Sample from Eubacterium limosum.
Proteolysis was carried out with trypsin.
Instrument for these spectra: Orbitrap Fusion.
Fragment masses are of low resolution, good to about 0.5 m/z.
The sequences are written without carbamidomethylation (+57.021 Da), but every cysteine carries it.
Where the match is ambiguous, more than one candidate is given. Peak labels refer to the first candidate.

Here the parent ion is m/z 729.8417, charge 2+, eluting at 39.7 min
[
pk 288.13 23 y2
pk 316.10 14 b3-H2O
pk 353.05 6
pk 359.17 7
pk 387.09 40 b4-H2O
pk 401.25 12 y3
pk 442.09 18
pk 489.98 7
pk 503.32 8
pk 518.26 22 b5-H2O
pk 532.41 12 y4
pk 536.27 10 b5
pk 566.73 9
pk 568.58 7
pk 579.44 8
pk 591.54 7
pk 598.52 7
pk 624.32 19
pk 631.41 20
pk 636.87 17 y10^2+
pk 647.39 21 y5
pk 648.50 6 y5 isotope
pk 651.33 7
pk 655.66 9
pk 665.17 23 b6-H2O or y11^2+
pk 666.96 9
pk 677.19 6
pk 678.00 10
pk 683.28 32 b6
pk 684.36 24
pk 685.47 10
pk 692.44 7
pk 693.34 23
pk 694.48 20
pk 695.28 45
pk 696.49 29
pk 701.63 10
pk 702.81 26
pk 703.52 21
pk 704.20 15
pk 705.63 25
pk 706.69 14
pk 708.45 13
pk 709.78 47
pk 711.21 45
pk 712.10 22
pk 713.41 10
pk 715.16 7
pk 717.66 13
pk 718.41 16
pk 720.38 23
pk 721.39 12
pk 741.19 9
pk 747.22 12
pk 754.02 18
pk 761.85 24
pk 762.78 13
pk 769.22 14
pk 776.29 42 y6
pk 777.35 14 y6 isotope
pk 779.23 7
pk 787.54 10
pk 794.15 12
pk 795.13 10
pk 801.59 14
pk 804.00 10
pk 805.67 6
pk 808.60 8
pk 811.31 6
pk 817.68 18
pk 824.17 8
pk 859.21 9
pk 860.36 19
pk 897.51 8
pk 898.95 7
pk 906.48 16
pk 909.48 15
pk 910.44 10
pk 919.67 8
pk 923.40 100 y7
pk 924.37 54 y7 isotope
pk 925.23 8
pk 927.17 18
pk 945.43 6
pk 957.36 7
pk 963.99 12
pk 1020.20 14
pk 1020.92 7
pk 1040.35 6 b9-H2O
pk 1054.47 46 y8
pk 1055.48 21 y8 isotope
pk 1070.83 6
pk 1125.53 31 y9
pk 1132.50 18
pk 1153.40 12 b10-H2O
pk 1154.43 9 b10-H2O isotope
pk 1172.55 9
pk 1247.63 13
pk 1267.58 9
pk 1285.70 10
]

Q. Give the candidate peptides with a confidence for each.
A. EGFAMFEDMILR (very strong)

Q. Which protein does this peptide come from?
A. Protein translocase subunit SecA (secA, A0ABT5UN56), residues 770 to 781.

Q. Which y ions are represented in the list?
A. y2, y3, y4, y5, y6, y7, y8, y9 and y10.

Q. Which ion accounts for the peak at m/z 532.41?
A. m/z: 532.41 | Ion: y4 | Description: the last 4 residues (MILR), charge 1+

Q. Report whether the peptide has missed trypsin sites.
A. Missed sites: 0.